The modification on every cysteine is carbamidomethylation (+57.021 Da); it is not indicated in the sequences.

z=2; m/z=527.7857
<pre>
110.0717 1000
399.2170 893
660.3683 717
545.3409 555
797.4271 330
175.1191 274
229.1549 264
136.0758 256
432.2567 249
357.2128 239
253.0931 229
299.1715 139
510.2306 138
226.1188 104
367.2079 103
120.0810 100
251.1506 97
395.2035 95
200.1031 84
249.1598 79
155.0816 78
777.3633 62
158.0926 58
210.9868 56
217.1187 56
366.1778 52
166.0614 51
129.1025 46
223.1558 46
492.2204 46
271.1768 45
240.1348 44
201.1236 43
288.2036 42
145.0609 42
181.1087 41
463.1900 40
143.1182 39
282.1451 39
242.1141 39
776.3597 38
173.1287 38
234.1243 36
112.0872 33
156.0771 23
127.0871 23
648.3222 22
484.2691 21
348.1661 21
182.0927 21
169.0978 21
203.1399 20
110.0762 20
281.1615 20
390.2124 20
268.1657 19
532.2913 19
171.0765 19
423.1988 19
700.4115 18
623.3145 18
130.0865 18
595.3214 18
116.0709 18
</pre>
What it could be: {"SGIHDLGSLR": 0.99}
Molecular formula: C44H75N15O15
Calculated monoisotopic mass: 1053.5567 Da
Mass error: +0.1 ppm
Bond coverage: 8 of 9
From protein: Sodium- and chloride-dependent betaine transporter (SLC6A12, P48065)
Neutral mass: 1053.557 Da
Residues the ladder does not order: G7-S8
Peaks accounted for:
mz,ion
175.1191,y1
288.2036,y2
432.2567,y4
545.3409,y5
660.3683,y6
797.4271,y7
399.2170,y7^2+
484.2691,y9^2+
145.0609,b2
395.2035,b4
510.2306,b5
623.3145,b6
158.0926,y1-NH3
271.1768,y2-NH3
390.2124,y7-H2O^2+
240.1348,b3-H2O
492.2204,b5-H2O
367.2079,a4
595.3214,a6
173.1287,int. SL-CO
201.1236,int. SL
223.1558,int. IH-CO
251.1506,int. IH
253.0931,int. HD
366.1778,int. IHD
423.1988,int. GIHD
110.0717,immonium H
112.0872,immonium R-NH3

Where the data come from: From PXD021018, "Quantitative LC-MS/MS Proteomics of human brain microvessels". Species: Homo sapiens. Label-free quantitative proteomics of microvessels isolated from human brain samples to measure drug-metabolizing enzymes, transporters and other proteins for use in physiologically based pharmacokinetic models. The samples are individual donor brains. Digestion was done with trypsin. Which instrument and fragmentation? Q Exactive HF and HCD.